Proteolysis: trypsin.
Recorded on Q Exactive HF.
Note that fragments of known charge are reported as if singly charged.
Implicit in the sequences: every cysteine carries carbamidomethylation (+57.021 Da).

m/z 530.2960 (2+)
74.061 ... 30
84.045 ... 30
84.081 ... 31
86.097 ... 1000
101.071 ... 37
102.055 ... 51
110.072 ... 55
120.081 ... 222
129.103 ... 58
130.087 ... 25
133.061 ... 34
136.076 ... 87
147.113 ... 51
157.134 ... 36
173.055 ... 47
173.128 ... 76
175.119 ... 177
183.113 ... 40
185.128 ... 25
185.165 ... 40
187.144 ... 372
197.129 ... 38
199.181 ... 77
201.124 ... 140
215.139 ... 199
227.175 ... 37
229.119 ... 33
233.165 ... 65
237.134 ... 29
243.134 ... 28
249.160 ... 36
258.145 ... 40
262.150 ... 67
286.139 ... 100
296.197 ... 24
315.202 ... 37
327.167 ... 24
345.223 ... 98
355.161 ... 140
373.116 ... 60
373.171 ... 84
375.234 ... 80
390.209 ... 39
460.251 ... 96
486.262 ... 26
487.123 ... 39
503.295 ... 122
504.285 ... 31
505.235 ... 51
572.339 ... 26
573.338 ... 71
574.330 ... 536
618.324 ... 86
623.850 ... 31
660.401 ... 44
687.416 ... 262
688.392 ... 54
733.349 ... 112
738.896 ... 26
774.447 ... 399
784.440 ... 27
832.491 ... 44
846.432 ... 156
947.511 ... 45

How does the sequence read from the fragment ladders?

Precursor at m/z 530.2960 and 2+, hence neutral mass 1058.577 Da.

Starting from water plus a proton (19.018), the y series reads from the C-terminus:
y1 175.119: +156.101 = R
y2 262.150: +87.031 = S
y3 375.234: +113.084 = L/I
y4 503.295: +128.061 = Q
y5 574.330: +71.035 = A
y6 687.416: +113.086 = L/I
y7 774.447: +87.031 = S
MH+ - last y ion: 285.14 = perhaps E + R, or V + W (order unknown)

The b ladder begins at 1.007 (a proton) and is read from the N-terminus:
b2 173.055: +172.048 = perhaps D + G (order unknown)
b3 286.139: +113.084 = L/I
b4 373.171: +87.032 = S

Putting the steps together: <172.048>LSLAQLSR. This is not a full sequence. Leu and Ile weigh the same, so both are written L.

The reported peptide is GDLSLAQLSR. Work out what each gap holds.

172.048 Da is GD, whose residues add up to 172.048.
The peptide's calculated mass is 1058.572 Da.

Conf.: 90%
Annotated peaks: 175.119 is y1, 262.150 is y2, 375.234 is y3, 503.295 is y4, 574.330 is y5, 687.416 is y6, 774.447 is y7, 173.055 is b2, 286.139 is b3, 373.171 is b4, 355.161 is b4-H2O, 258.145 is a3, 157.134 is internal LA-CO, 173.128 is internal LS-CO, 183.113 is internal LS-H2O, 185.128 is internal LA, 201.124 is internal LS, 229.119 is internal DL, 84.045 is imm. Q-NH3, 86.097 is imm. L/I, 101.071 is imm. Q